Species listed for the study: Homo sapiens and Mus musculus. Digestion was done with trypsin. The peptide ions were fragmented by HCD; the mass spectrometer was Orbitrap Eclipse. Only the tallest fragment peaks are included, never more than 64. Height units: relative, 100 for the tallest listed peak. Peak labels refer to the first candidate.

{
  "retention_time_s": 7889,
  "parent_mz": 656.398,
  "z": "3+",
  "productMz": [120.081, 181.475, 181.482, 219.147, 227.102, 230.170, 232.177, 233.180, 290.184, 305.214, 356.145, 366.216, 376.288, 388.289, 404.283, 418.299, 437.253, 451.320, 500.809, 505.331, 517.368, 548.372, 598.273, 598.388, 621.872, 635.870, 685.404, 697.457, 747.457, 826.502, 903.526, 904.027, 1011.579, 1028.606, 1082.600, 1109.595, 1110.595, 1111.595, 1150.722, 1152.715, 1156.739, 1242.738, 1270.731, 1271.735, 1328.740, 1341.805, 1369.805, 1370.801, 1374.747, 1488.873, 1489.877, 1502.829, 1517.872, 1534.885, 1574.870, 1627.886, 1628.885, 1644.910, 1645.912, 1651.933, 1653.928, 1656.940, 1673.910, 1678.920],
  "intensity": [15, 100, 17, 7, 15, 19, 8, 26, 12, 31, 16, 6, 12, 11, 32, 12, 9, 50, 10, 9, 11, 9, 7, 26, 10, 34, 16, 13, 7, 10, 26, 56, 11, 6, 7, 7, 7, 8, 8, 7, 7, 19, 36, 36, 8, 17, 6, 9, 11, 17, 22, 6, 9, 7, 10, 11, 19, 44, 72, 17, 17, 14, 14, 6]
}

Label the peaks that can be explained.
451.32 [y1 +K[TMTpro]], 598.39 [y2 +F], 697.46 [y3 +V], 826.50 [y4 +E], 404.28 [b1 +[TMTpro]-V], 517.37 [b2 +L], 1028.61 [b6], 1270.73 [b8 +LE], 635.87 [b8^2+], 1369.81 [b9 +V], 685.40 [b9^2+], 1011.58 [b6-NH3], 376.29 [a1], 1242.74 [a8], 1341.81 [a9], 356.15 [internal PEE], 598.27 [internal PEELE], 120.08 [imm(F)], 305.21 [cleaved tag], 1271.74 [b8 M+1], 1370.80 [b9 M+1]

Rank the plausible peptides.
* [TMTpro]-VLRPEELEVFK[TMTpro], 99%

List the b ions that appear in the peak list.
b1, b2, b6, b8 and b9.

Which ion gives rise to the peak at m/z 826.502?
The signal at m/z 826.502 is annotated y4: the last 4 residues (EVFK), charge 1+.

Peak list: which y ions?
y1, y2, y3 and y4.

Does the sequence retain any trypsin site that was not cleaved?
Missed cleavages: none.